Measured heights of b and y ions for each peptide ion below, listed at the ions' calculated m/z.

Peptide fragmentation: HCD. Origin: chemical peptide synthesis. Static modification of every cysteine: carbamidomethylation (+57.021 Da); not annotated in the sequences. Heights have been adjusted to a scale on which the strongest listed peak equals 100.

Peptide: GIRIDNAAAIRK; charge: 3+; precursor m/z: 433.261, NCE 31
147.113,17 "y1"
171.113,3 "b2"
208.653,2 "y3++"
244.171,13 "y4++"
278.166,2 "b5++"
279.690,16 "y5++"
303.214,8 "y2"
315.208,6 "y6++"
327.214,4 "b3"
335.188,7 "b6++"
370.706,9 "b7++"
406.225,2 "b8++"
416.298,30 "y3"
440.298,2 "b4"
487.335,100 "y4"
555.325,21 "b5"
558.372,67 "y5"
564.336,7 "y10++"
576.336,2 "b11++"
629.409,9 "y6"
669.368,58 "b6"
740.405,33 "b7"
811.442,5 "b8"

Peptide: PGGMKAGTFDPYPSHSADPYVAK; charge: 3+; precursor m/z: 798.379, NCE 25
218.150,6 "y2"
471.238,6 "b5"
494.248,3 "y9++"
530.250,3 "b11++"
542.276,3 "b6"
577.334,38 "y5"
586.291,44 "y11++"
611.782,6 "b12++"
716.349,100 "y13++"
772.354,3 "b15++"
850.430,6 "y8"
908.902,34 "b18++"
926.431,3 "y17++"
961.950,6 "y18++"
962.440,72 "b10"
1038.960,3 "b20++"
1088.494,6 "b21++"
1124.012,3 "b22++"
1171.574,12 "y11"
1222.556,12 "b12"

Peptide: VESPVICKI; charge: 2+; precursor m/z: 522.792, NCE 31
132.102,9 "y1"
229.118,100 "b2"
260.197,17 "y2"
316.150,14 "b3"
365.220,37 "y6++"
408.736,17 "y7++"
420.228,46 "y3"
533.312,40 "y4"
632.380,16 "y5"
729.433,53 "y6"
816.465,95 "y7"
945.507,15 "y8"

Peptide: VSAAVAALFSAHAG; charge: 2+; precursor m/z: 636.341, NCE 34
187.108,24 "b2"
258.145,50 "b3"
284.135,90 "y3"
329.182,100 "b4"
355.172,24 "y4"
428.250,15 "b5"
442.204,41 "y5"
472.253,7 "y10++"
499.287,8 "b6"
543.291,5 "y12++"
570.325,5 "b7"
589.273,45 "y6"
702.357,32 "y7"
773.394,48 "y8"
844.431,89 "y9"
943.500,42 "y10"
1014.537,18 "y11"
1085.574,11 "y12"
1172.606,9 "y13"

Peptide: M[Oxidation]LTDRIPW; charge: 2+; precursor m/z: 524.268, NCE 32
205.097,8 "y1"
261.127,25 "b2"
302.150,77 "y2"
317.155,5 "b5++"
362.174,4 "b3"
571.335,12 "y4"
633.302,26 "b5"
686.362,18 "y5"
746.387,30 "b6"
787.410,100 "y6"
900.494,16 "y7"

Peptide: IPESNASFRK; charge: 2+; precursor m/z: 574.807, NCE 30
147.113,2 "y1"
211.144,4 "b2"
340.187,2 "b3"
405.217,2 "y7++"
469.738,3 "y8++"
501.754,1 "b9++"
518.265,100 "y9++"
537.314,3 "y4"
608.352,3 "y5"
722.394,3 "y6"
809.426,14 "y7"
938.469,13 "y8"
1035.522,9 "y9"

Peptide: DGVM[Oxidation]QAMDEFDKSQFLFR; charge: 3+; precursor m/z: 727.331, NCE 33
173.056,13 "b2"
175.119,35 "y1"
272.124,54 "b3"
322.187,20 "y2"
419.159,24 "b4"
435.271,24 "y3"
463.266,13 "y7++"
520.780,4 "y8++"
582.340,28 "y4"
594.314,27 "y9++"
618.255,4 "b6"
658.835,32 "y10++"
710.398,28 "y5"
716.349,39 "y11++"
781.869,65 "y12++"
797.430,100 "y6"
817.388,77 "y13++"
881.417,32 "y14++"
925.525,48 "y7"
954.935,39 "y15++"
1040.552,45 "y8"
1187.621,28 "y9"
1316.663,17 "y10"
1431.690,22 "y11"
1562.731,6 "y12"

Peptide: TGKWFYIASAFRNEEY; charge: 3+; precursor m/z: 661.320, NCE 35
159.076,14 "b2"
182.081,100 "y1"
287.171,20 "b3"
392.195,11 "b6++"
448.737,4 "b7++"
473.251,23 "b4"
484.255,2 "b8++"
620.319,27 "b5"
710.310,13 "y5"
783.382,69 "b6"
836.418,3 "b14++"
857.379,40 "y6"
896.466,16 "b7"
900.939,2 "b15++"
928.416,23 "y7"
967.504,4 "b8"
1015.448,56 "y8"
1054.536,1 "b9"
1086.485,46 "y9"
1199.569,7 "y10"

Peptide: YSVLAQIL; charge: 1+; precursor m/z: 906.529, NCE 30
132.102,45 "y1"
245.186,41 "y2"
251.103,48 "b2"
350.171,100 "b3"
463.255,55 "b4"
534.292,43 "b5"
662.351,64 "b6"
775.435,36 "b7"

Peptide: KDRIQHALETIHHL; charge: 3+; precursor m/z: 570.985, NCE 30
132.102,19 "y1"
269.161,71 "y2"
389.720,57 "b6++"
406.220,24 "y3"
425.238,100 "b7++"
467.261,5 "y8++"
481.780,43 "b8++"
519.304,5 "y4"
535.791,10 "y9++"
546.301,19 "b9++"
596.825,24 "b10++"
620.352,19 "y5"
641.373,10 "b5"
653.367,24 "b11++"
721.897,76 "b12++"
734.413,10 "y12++"
749.394,29 "y6"
778.432,10 "b6"
791.926,10 "y13++"
862.478,29 "y7"
933.515,14 "y8"
1305.727,5 "b11"